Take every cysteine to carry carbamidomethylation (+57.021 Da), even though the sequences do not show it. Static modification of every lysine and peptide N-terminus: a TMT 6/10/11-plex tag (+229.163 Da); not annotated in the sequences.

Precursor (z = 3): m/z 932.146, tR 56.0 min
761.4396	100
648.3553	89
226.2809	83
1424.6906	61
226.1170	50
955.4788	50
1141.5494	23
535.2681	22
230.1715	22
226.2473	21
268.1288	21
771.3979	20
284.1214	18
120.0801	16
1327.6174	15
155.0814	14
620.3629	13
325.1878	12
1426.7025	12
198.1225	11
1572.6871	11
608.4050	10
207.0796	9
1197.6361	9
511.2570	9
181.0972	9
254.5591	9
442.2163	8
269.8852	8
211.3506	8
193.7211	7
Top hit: SMSLIPTSPQVPGEWPSPEELGAR (prob. 0.90)
PTMs: only the fixed ones | Bond coverage: 8 of 23 | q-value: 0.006 | Residues the ladder does not order: S1-S3, P6-V11, G13-E14, P16-S17, P18-R24
Peak identities: internal PG at 155.0814, internal PQ-CO at 198.1225, internal PQ at 226.1170, internal PGE at 284.1214, internal PQV at 325.1878, b3 at 535.2681, a4 at 620.3629, b4 at 648.3553, b5 at 761.4396, y7 at 771.3979, y9 at 955.4788, y10 at 1141.5494, y12 at 1327.6174, y13 at 1424.6906

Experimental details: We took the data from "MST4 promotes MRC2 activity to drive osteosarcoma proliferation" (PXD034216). The origin of the sample is Homo sapiens. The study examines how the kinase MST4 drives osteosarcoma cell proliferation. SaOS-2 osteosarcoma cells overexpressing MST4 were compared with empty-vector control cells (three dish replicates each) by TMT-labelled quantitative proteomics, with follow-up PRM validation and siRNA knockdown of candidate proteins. The sample: strain: SaOS-2; material: osteosarcoma cells; tmt mix: MST4 overexpression and empty vector control, three replicates each. For digestion, trypsin was used. Fragmentation by HCD; spectra measured on Orbitrap Fusion.